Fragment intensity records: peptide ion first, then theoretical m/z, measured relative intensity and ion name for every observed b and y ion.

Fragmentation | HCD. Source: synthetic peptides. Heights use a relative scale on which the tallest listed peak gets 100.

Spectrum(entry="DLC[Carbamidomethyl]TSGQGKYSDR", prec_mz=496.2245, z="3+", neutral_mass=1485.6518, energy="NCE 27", mz_values=[175.12, 229.12, 290.15, 334.67, 363.18, 377.18, 389.15, 427.21, 455.72, 499.24, 540.24, 549.76, 629.78, 668.34, 686.32, 725.36, 853.42, 910.44, 997.47, 1098.52], intensity_values=[5, 12, 1, 1, 1, 3, 3, 1, 8, 21, 6, 53, 100, 1, 1, 5, 1, 3, 4, 1], ion=["y1", "b2", "y2", "y5²⁺", "y6²⁺", "y3", "b3", "y7²⁺", "y8²⁺", "y9²⁺", "y4", "y10²⁺", "y11²⁺", "y5", "y12²⁺", "y6", "y7", "y8", "y9", "y10"])

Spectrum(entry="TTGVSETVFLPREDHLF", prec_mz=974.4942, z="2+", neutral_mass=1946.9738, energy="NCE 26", mz_values=[260.12, 359.19, 416.23, 446.22, 775.38, 795.40, 835.41, 844.94, 873.45, 891.95, 913.45, 922.45, 923.97, 1026.54, 1035.54, 1173.61, 1272.67, 1373.72, 1532.76, 1589.80], intensity_values=[12, 7, 10, 10, 11, 26, 58, 9, 35, 74, 100, 12, 13, 39, 11, 80, 18, 31, 8, 9], ion=["b3", "b4", "y3", "b5", "b8", "y13²⁺", "b15²⁺", "y14²⁺", "y15²⁺", "b16²⁺", "y7", "b9", "y16²⁺", "y8", "b10", "y9", "y10", "y11", "b14", "y13"])

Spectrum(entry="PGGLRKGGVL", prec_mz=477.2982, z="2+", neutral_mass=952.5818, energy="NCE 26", mz_values=[132.10, 155.08, 212.10, 231.17, 362.22, 400.26, 411.75, 428.77, 473.31, 609.38, 629.41, 723.43, 799.51, 822.49, 856.54], intensity_values=[9, 6, 3, 2, 4, 7, 100, 18, 4, 4, 4, 6, 12, 6, 35], ion=["y1", "b2", "b3", "y2", "b8²⁺", "y8²⁺", "b9²⁺", "y9²⁺", "y5", "b6", "y6", "b8", "y8", "b9", "y9"])

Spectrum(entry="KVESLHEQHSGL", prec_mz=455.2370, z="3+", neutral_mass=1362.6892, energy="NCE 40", mz_values=[132.10, 189.12, 228.17, 276.16, 347.70, 357.21, 404.19, 412.22, 413.21, 444.25, 460.73, 476.25, 504.25, 541.27, 544.78, 557.33, 568.77, 616.80, 618.30, 670.32, 807.37, 920.46, 951.49, 1007.49], intensity_values=[100, 95, 10, 26, 10, 6, 40, 14, 40, 5, 7, 9, 14, 6, 4, 10, 7, 1, 8, 14, 22, 3, 4, 2], ion=["y1", "y2", "b2", "y3", "b6²⁺", "b3", "y7²⁺", "b7²⁺", "y4", "b4", "y8²⁺", "b8²⁺", "y9²⁺", "y5", "b9²⁺", "b5", "y10²⁺", "b11²⁺", "y11²⁺", "y6", "y7", "y8", "b8", "y9"])

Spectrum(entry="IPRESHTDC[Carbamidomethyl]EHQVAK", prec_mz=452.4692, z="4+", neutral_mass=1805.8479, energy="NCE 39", mz_values=[147.11, 218.15, 291.67, 317.22, 360.69, 367.25, 411.22, 436.21, 445.28, 454.87, 468.73, 493.72, 496.29, 497.55, 544.25, 548.75, 582.34, 583.32, 613.27, 681.80, 711.38, 720.38, 871.41, 936.45, 986.44, 1087.48, 1225.53], intensity_values=[100, 80, 4, 22, 16, 7, 10, 11, 18, 20, 34, 7, 17, 11, 7, 15, 19, 25, 26, 26, 8, 15, 8, 14, 8, 3, 19], ion=["y1", "y2", "y5²⁺", "y3", "b6²⁺", "b3", "b7²⁺", "y7²⁺", "y4", "b11³⁺", "b8²⁺", "y8²⁺", "b4", "b12³⁺", "y9²⁺", "b9²⁺", "y5", "b5", "b10²⁺", "b11²⁺", "y6", "b6", "y7", "b8", "y8", "y9", "b10"])

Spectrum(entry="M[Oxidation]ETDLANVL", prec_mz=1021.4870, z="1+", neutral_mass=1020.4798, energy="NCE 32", mz_values=[277.09, 378.13, 493.16, 606.24, 677.28, 791.32, 890.39], intensity_values=[60, 25, 100, 36, 32, 21, 23], ion=["b2", "b3", "b4", "b5", "b6", "b7", "b8"])

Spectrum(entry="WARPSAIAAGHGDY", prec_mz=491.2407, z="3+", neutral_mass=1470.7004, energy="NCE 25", mz_values=[182.08, 207.62, 258.12, 297.11, 299.66, 310.13, 335.18, 345.65, 354.13, 391.72, 402.19, 414.22, 427.24, 462.76, 529.75, 548.21, 559.80, 588.31, 598.31, 607.80, 619.25, 643.32, 645.82, 669.35, 690.28, 782.43, 803.37, 853.47, 874.41, 981.53], intensity_values=[35, 1, 2, 2, 1, 8, 18, 33, 1, 34, 13, 2, 27, 5, 1, 23, 1, 2, 4, 9, 52, 37, 17, 100, 90, 27, 5, 5, 1, 1], ion=["y1", "b3²⁺", "b2", "y2", "b5²⁺", "y6²⁺", "b6²⁺", "y7²⁺", "y3", "b7²⁺", "y8²⁺", "b3", "b8²⁺", "b9²⁺", "y11²⁺", "y5", "b11²⁺", "b12²⁺", "b5", "y12²⁺", "y6", "y13²⁺", "b13²⁺", "b6", "y7", "b7", "y8", "b8", "y9", "b10"])

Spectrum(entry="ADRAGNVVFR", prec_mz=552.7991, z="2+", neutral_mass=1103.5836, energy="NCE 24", mz_values=[175.12, 187.07, 322.19, 342.67, 343.17, 392.21, 421.26, 459.77, 517.28, 520.32, 585.27, 634.37, 684.34, 691.39, 762.43, 783.41, 930.48], intensity_values=[16, 2, 2, 1, 8, 2, 3, 100, 1, 2, 1, 2, 5, 7, 12, 11, 12], ion=["y1", "b2", "y2", "b7²⁺", "b3", "b8²⁺", "y3", "y8²⁺", "y9²⁺", "y4", "b6", "y5", "b7", "y6", "y7", "b8", "b9"])

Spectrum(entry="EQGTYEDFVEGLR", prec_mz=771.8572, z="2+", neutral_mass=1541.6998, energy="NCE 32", mz_values=[175.12, 258.11, 315.13, 345.22, 474.27, 573.34, 707.34, 720.40, 835.43, 964.47, 1127.54, 1228.58, 1285.61], intensity_values=[38, 25, 5, 52, 52, 42, 4, 68, 95, 100, 97, 14, 94], ion=["y1", "b2", "b3", "y3", "y4", "y5", "y12²⁺", "y6", "y7", "y8", "y9", "y10", "y11"])